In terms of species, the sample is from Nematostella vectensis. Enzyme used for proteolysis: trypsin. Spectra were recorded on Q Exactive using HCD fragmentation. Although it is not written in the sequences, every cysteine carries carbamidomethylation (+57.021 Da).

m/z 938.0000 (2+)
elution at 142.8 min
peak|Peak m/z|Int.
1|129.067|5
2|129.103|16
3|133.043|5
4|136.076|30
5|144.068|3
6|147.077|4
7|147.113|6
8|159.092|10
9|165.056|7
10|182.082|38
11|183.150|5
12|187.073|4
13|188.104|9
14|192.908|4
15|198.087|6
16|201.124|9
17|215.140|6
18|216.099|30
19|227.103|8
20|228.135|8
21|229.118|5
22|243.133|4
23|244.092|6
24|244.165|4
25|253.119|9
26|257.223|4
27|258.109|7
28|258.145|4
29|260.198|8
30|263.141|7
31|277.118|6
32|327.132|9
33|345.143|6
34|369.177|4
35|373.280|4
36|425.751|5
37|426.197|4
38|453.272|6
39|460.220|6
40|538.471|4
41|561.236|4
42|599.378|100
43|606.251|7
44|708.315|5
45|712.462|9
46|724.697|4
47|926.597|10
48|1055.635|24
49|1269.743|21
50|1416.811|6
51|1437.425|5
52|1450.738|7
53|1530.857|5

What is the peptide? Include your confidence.
NTENFDVETLIPEILK (high)

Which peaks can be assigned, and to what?
y1-H2O	129.103
y1	147.113
a2	188.104
b2-H2O	198.087
internal VE-CO	201.124
internal TL	215.140
b2	216.099
internal PE	227.103
internal VE	229.118
internal EI	243.133
internal EN	244.092
y2	260.198
b3-H2O	327.132
b3	345.143
y3	373.280
internal LIPE	453.272
y5	599.378
b5	606.251
y6	712.462
y8	926.597
y9	1055.635
y11	1269.743
y12	1416.811
y13	1530.857